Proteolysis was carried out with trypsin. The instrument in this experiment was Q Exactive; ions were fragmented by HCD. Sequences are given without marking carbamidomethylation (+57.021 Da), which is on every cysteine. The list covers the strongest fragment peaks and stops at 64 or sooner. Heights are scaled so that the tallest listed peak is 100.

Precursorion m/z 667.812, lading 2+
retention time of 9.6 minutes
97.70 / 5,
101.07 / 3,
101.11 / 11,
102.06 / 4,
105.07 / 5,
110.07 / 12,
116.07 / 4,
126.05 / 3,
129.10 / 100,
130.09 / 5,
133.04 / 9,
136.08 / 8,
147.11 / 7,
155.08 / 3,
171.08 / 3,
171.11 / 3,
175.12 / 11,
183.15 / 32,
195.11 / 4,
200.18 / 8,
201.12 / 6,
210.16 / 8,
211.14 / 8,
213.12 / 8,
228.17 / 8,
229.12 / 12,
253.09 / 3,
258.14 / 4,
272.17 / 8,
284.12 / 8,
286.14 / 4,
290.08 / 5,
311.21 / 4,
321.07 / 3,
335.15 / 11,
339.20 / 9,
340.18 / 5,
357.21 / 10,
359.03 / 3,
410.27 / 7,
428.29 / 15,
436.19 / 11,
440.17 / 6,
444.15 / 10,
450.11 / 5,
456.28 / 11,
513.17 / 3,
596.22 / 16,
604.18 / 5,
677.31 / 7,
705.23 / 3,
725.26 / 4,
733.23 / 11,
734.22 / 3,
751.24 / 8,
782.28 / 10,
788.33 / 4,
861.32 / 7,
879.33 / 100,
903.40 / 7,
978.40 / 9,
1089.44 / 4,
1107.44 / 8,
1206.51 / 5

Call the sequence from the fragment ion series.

Taking the precursor at m/z 667.812 with its charge of 2+, we get a neutral mass of 1333.609 Da.

Here is the y series, read from the C-terminus and starting from water plus a proton (19.018):
y1 147.11: +128.09 = K
y3 436.19: +289.08 = tentatively C(+57.02) + E, order unknown
y4 596.22: +160.03 = C(+57.02)
y5 725.26: +129.04 = E
y6 782.28: +57.02 = G
y7 879.33: +97.05 = P
y8 978.40: +99.07 = V
y9 1107.44: +129.04 = E
y10 1206.51: +99.07 = V
Interval from the last y ion to the full peptide (MH+): 128.11 = K

We read the b series from the N-terminus, starting from a proton (1.007):
b2 228.17: +227.16 = tentatively K + V, order unknown
b3 357.21: +129.04 = E
b4 456.28: +99.07 = V

Result: KVEVPGEC<gap 289.08>K, incomplete where a mass is shown.

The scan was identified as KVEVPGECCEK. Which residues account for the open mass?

289.08 = C(+57.02)E (calculated 289.073)
Whole peptide: calculated 1333.601 Da, measured 1333.609.

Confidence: very strong
Labelled peaks: 101.11 a1 | 102.06 E immonium | 129.10 y1-H2O | 130.09 y1-NH3 | 133.04 C(cam) immonium | 147.11 y1 | 155.08 int. PG | 200.18 a2 | 201.12 int. VE-CO | 210.16 b2-H2O | 211.14 b2-NH3 | 228.17 b2 | 229.12 int. VE | 258.14 y2-H2O | 284.12 int. PGE | 290.08 int. EC | 321.07 int. CC | 339.20 b3-H2O | 340.18 b3-NH3 | 357.21 b3 | 428.29 a4 | 436.19 y3 | 440.17 y7++ | 444.15 int. PGEC | 450.11 int. ECC | 456.28 b4 | 596.22 y4 | 604.18 int. PGECC | 725.26 y5 | 733.23 int. PGECCE | 782.28 y6 | 861.32 y7-H2O | 879.33 y7 | 978.40 y8 | 1089.44 y9-H2O | 1107.44 y9 | 1206.51 y10